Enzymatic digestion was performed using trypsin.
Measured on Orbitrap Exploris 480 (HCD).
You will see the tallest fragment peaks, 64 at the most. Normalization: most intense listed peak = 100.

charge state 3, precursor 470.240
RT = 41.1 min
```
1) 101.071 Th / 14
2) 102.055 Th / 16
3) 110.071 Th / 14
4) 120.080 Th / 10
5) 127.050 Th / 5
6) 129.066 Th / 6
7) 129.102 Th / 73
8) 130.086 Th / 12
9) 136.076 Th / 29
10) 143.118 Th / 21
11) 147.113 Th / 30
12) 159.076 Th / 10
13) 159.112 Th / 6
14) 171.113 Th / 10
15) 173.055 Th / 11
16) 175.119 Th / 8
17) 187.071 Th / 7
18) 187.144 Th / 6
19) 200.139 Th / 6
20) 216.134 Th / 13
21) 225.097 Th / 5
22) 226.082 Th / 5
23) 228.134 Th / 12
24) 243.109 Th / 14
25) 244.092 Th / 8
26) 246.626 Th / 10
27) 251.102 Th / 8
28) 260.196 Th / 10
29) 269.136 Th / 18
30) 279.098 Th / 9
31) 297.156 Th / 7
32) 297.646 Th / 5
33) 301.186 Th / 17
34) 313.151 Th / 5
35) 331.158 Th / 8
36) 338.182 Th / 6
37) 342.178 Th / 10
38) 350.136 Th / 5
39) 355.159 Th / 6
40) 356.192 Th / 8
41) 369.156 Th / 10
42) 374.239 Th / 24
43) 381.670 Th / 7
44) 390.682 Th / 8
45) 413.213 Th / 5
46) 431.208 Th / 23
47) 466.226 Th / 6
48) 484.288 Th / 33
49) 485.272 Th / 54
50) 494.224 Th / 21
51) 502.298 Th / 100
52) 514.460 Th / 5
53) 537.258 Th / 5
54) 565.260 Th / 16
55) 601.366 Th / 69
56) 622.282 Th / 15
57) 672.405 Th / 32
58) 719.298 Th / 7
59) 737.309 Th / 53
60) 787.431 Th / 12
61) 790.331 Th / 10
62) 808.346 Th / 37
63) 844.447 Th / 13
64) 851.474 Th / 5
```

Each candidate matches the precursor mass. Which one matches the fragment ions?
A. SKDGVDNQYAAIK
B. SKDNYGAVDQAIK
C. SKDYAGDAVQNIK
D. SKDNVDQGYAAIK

Choice C (SKDYAGDAVQNIK). Matched fragment ions of the b and y series: 4 for A, 4 for B, 17 for C and 4 for D.

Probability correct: 99%
Peak identities: 502.298 y4; 129.102 y1-H2O; 601.366 y5; 485.272 y4-NH3; 737.309 b7; 808.346 b8; 484.288 y4-H2O; 672.405 y6; 147.113 y1; 136.076 Imm-Y; 374.239 y3; 143.118 int. AV-CO; 494.224 b4; 301.186 y5²⁺; 565.260 b5; 622.282 b6; 243.109 int. QN; 101.071 Imm-Q; 216.134 b2; 844.447 y8; 130.086 y1-NH3; 787.431 y7; 228.134 int. VQ; 173.055 int. GD; 171.113 int. AV; 369.156 b7²⁺; 159.076 int. DA-CO; 790.331 b8-H2O; 260.196 y2; 342.178 int. VQN; 279.098 int. DY; 356.192 int. QNI; 251.102 int. DY-CO; 244.092 int. AGD; 331.158 b3; 187.071 int. DA; 719.298 b7-H2O; 466.226 a4; 200.139 int. VQ-CO; 129.066 int. AG; 350.136 int. DYA; 313.151 b3-H2O; 413.213 int. AVQN